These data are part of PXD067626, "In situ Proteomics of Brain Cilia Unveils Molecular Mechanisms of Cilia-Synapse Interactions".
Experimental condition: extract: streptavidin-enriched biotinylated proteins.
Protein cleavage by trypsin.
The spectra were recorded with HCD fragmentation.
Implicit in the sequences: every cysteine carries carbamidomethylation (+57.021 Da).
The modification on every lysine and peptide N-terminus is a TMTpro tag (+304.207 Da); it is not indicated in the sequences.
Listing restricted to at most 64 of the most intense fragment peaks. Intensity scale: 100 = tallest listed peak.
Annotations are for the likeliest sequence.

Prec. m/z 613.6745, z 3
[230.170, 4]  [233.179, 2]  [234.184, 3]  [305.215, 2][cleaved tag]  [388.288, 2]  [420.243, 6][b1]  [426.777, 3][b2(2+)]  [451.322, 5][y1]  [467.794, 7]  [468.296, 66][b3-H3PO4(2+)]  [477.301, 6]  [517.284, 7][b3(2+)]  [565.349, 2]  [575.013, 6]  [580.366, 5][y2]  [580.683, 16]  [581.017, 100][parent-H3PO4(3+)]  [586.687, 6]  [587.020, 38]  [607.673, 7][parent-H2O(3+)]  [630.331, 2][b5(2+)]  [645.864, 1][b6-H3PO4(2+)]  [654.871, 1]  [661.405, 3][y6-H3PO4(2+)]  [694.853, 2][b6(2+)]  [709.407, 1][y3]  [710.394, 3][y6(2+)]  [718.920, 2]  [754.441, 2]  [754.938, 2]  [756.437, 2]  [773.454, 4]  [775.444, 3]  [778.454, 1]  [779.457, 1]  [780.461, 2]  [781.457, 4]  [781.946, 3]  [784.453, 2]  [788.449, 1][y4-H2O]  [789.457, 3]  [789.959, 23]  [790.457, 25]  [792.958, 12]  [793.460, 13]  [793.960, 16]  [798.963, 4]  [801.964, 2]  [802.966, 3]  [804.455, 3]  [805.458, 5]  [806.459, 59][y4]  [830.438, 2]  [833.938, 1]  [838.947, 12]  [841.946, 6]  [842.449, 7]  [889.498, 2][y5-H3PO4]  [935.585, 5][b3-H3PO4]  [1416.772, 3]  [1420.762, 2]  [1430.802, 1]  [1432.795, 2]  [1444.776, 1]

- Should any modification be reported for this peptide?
  Yes. Modification list: phosphorylation on T3.

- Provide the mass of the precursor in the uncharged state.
  1838.002 Da, which is the difference m/z − 1.00728 multiplied by 3.

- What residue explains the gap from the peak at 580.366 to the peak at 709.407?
  Measured gap 129.041 versus residue mass 129.043: a match to glutamate (E).

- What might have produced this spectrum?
  #1 DKT(+79.97)PEEK, 99%

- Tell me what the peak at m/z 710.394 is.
  m/z 710.394 is y6(2+): the last 6 residues (KTPEEK), charge 2+.

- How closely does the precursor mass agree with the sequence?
  We calculate m/z 613.6742, so the error is +0.5 ppm.

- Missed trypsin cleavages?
  The sequence shows 1: after K2.

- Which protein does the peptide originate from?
  Microtubule-associated protein 1A (Map1a, Q9QYR6), residues 1470 to 1476.